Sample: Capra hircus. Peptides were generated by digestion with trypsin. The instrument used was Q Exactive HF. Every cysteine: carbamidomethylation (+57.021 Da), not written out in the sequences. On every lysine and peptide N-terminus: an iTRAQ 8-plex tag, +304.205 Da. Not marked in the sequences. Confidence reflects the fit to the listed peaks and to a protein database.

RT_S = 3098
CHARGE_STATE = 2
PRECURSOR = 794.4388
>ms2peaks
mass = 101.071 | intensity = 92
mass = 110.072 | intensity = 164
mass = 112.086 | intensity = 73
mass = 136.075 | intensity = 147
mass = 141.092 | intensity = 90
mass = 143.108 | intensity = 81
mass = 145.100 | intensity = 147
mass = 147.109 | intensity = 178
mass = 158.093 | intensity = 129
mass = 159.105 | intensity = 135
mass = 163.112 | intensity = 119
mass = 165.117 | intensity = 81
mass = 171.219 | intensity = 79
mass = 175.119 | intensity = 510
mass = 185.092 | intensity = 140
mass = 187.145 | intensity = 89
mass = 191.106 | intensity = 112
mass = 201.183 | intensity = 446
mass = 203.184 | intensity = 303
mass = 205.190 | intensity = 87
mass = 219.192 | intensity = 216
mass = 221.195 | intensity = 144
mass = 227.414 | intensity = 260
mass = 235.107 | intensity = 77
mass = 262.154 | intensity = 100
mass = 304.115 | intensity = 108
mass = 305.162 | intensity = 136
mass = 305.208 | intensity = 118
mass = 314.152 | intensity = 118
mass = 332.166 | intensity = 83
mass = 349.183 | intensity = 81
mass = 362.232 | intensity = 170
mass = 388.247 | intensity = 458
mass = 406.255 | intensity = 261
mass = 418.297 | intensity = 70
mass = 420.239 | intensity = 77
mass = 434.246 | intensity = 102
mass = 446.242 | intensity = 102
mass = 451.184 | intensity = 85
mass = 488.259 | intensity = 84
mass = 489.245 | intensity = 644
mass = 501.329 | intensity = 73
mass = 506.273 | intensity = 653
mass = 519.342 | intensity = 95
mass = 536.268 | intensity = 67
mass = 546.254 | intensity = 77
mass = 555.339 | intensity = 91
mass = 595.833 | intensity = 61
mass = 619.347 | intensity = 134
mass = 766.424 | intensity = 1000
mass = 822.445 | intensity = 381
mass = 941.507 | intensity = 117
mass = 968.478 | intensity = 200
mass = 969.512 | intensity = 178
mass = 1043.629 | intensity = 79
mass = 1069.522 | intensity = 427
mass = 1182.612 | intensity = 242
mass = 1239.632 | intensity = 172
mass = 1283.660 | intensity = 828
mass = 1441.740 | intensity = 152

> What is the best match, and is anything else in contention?
TITSDFIPSFR [secure, 99%]

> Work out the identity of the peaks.
* 112.086 = Imm-R-NH3
* 158.093 = y1-NH3
* 175.119 = y1
* 185.092 = internal-PS
* 235.107 = internal-SF
* 305.162 = y2-NH3
* 305.208 = intact tag
* 406.255 = b1
* 488.259 = y4-H2O
* 489.245 = y4-NH3
* 501.329 = b2-H2O
* 506.273 = y4
* 519.342 = b2
* 619.347 = y5
* 766.424 = y6
* 822.445 = b5
* 968.478 = y8
* 969.512 = b6
* 1069.522 = y9
* 1182.612 = y10

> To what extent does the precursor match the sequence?
By calculation the m/z is 794.4378, which means an error of +1.2 ppm.

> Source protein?
Complement C3 (C3, Q2UVX4, Bos taurus), residues 518 to 528 (shared; other genes: 9).